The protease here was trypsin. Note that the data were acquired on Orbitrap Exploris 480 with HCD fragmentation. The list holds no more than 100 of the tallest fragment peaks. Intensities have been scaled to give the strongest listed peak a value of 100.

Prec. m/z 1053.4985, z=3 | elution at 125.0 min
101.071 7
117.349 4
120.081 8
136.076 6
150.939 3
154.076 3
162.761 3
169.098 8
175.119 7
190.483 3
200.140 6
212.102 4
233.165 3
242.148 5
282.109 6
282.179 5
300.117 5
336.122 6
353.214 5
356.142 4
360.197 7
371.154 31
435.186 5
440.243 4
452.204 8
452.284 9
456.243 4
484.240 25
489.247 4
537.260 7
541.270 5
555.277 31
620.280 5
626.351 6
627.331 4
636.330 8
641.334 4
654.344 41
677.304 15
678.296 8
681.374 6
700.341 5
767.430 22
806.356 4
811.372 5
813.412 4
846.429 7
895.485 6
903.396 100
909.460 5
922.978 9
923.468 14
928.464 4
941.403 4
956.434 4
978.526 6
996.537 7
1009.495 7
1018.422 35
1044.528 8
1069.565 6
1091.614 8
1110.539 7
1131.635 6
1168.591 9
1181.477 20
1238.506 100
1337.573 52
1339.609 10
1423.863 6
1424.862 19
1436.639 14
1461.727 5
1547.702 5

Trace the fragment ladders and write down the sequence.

Converting the precursor at m/z 1053.4985 (3+) to neutral mass gives 3157.474 Da.

y ions: C-terminus first, starting mass water plus a proton (19.018):
y1 175.119: +156.101 = R
y3 360.197: +185.078 = possibly A + N, or G + Q (order not shown)
y4 489.247: +129.050 = E
y5 620.280: +131.033 = M
y6 677.304: +57.024 = G
y7 806.356: +129.052 = E
y8 903.396: +97.040 = P
y9 1018.422: +115.026 = D
y10 1181.477: +163.055 = Y
y11 1238.506: +57.029 = G
y12 1337.573: +99.067 = V
y13 1436.639: +99.066 = V
Step from the final y ion to the whole peptide (MH+): 1721.84 = a gap, left open

b series, N-terminal residue first, counted from a proton (1.007):
b 300.117: +299.110 = a gap, left open
b 371.154: +71.037 = A
b 484.240: +113.086 = L/I
b 555.277: +71.037 = A
b 654.344: +99.067 = V
b 767.430: +113.086 = L/I
b 895.485: +128.055 = Q
b 996.537: +101.052 = T

Between the cleavages of b 996.537 and y 1436.639, by the precursor mass: 726.31 = a gap, left open

What the steps support is [299.110]ALAVLQT[726.31]VVGYDPEGME[185.078]R; they leave the rest open. Leu and Ile weigh the same, so both are written L.

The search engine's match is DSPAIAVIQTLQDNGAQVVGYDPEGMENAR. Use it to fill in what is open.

Gap 299.110 -> DSP (299.112)
Gap 726.31 -> LQDNGAQ (726.330)
Gap 185.078 -> NA (185.080)
Its calculated mass is 3157.499 Da, and the precursor gives 3157.474.

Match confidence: 0.90
Fragment annotation:
imm(Q)	101.071
imm(Y)	136.076
int PA	169.098
y1	175.119
int IQ	242.148
b3-H2O	282.109
int PAI	282.179
b3	300.117
int PAIA	353.214
y3	360.197
b4	371.154
int VGYD	435.186
y8^2	452.204
int PAIAV	452.284
a5	456.243
b5	484.240
y4	489.247
b6-H2O	537.260
b6	555.277
y5	620.280
a7	626.351
b7-H2O	636.330
b7	654.344
y6	677.304
b8	767.430
y7	806.356
b9	895.485
y8	903.396
b10-H2O	978.526
b10	996.537
y9	1018.422
b11-H2O	1091.614
y10	1181.477
y11	1238.506
y12	1337.573
y13	1436.639
y14-NH3	1547.702